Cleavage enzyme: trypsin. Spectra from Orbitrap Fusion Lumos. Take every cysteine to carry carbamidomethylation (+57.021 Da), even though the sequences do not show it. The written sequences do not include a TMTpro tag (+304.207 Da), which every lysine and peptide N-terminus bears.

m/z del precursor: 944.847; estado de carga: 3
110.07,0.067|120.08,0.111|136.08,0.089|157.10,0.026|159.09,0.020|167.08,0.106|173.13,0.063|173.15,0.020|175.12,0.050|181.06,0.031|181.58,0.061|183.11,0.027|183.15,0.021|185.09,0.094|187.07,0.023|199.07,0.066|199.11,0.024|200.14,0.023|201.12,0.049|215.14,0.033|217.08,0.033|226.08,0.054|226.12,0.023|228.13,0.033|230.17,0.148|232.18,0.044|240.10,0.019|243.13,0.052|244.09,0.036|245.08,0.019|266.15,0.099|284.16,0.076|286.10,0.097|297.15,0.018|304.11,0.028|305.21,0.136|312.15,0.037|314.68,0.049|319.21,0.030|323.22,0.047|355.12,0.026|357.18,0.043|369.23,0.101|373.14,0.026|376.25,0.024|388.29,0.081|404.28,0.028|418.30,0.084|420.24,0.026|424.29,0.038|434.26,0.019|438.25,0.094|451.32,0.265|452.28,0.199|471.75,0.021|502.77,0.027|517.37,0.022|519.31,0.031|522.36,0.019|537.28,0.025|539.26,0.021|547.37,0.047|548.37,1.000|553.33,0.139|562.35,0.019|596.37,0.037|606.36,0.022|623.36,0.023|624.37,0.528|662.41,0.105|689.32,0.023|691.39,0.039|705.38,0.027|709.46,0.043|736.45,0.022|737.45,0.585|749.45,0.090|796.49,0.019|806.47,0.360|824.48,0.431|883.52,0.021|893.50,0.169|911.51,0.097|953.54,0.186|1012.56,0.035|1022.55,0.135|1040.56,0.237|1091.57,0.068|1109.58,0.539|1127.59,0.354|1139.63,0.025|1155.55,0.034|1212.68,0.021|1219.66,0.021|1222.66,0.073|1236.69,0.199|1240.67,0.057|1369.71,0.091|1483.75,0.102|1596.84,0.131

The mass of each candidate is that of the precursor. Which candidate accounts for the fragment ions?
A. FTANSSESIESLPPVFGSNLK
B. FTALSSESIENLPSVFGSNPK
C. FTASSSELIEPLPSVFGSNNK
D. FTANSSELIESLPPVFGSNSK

B, peptide FTALSSESIENLPSVFGSNPK.

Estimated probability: 99%
Peaks accounted for: {"y2": 548.37, "b4": 737.45, "b8-H2O": 1109.58, "b3": 624.37, "b5": 824.48, "y5": 806.47, "b8": 1127.59, "y1": 451.32, "b7": 1040.56, "y9": 1236.69, "b1": 452.28, "y6": 953.54, "b6-H2O": 893.50, "b2": 553.33, "tag ion": 305.21, "b7-H2O": 1022.55, "b12": 1596.84, "Imm-F": 120.08, "int(PS-H2O)": 167.08, "y3": 662.41, "b11": 1483.75, "int(PSV-H2O)": 266.15, "b6": 911.51, "int(SSE-H2O)": 286.10, "int(PS)": 185.09, "b10": 1369.71, "y4": 749.45, "int(PSV)": 284.16, "b9-H2O": 1222.66, "int(SE-H2O)": 199.07, "int(LS-CO)": 173.13, "b9": 1240.67, "int(EN-H2O)": 226.08, "int(IE)": 243.13, "int(LS)": 201.12, "int(IEN)": 357.18, "a4": 709.46, "a1": 424.29, "a3": 596.37, "int(EN)": 244.09, "a7": 1012.56, "int(SE)": 217.08, "int(IE-CO)": 215.14, "int(NL)": 228.13, "int(SSE)": 304.11, "int(LS-H2O)": 183.11, "int(PS-CO)": 157.10, "y8": 1139.63, "int(NL-CO)": 200.14, "b3-H2O": 606.36, "a9": 1212.68, "a6": 883.52, "y9-NH3": 1219.66, "a5": 796.49}